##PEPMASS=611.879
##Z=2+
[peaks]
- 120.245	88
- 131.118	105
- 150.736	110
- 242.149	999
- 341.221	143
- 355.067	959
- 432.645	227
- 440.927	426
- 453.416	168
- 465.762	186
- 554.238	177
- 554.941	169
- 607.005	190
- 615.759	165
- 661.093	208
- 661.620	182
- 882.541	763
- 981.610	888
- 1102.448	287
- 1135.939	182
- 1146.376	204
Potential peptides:
1. LQVADVVIPLR [uncertain]
Labelled peaks:
242.149  b2
341.221  b3
882.541  y8
981.610  y9

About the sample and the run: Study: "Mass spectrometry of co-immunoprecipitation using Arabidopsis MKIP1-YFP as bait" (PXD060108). The sample was taken from Arabidopsis thaliana. Digestion was done with trypsin. Instrument of acquisition: Q Exactive. Note that fragments of known charge are reported as if singly charged.